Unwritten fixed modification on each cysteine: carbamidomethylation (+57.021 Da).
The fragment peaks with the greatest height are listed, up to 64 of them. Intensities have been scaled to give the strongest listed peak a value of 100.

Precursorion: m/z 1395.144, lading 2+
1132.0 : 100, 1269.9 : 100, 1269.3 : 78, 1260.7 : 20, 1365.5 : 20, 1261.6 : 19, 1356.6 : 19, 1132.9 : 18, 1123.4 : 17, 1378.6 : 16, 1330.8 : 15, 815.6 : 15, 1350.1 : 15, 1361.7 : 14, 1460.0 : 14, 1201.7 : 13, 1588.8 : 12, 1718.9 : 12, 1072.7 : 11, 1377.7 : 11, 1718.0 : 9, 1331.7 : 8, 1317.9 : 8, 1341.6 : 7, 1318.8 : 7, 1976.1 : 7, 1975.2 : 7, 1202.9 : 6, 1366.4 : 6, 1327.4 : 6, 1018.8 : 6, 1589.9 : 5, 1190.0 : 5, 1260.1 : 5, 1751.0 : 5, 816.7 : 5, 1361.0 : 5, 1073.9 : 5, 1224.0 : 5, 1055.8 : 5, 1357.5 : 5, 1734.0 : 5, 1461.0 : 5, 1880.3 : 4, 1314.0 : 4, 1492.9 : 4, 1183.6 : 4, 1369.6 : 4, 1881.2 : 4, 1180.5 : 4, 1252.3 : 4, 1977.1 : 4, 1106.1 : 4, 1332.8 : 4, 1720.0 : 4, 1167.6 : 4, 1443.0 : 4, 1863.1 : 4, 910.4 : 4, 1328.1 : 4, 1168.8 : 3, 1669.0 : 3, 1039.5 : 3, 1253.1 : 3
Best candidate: HDCDLLREQYEEEQEAKAELQR
Certainty: very high
Formula: C115H181N35O44S; Calculated mass: 2788.2722 Da; Explained intensity: 41%; Bond coverage: 8 of 21; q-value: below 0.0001; Precursor neutral mass: 2788.273 Da
Assigned peaks:
1132.0 y18++
1269.3 y20++
1330.8 y11 or b10
815.6 y7
1460.0 y12
1201.7 y10
1588.8 b12
1072.7 y9
1718.0 b13
1589.9 b12 13C
1751.0 y14
816.7 y7 13C
1073.9 y9 13C
1734.0 y14-NH3
1461.0 y12 13C
1167.6 b9
1168.8 b9 13C
1039.5 b8

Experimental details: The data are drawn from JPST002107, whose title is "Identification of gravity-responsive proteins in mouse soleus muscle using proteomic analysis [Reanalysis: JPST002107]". Organism of origin: Mus musculus. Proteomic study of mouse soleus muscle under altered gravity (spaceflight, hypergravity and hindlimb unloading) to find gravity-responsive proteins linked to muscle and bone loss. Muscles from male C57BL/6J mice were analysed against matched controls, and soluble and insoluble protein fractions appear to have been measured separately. Conditions of this sample: strain: C57BL/6J; material: soleus muscle; treatment: hindlimb unloading. Protein digestion was performed with trypsin. Instrument for these spectra: LTQ Orbitrap Elite. Fragment tolerance: 0.5 m/z.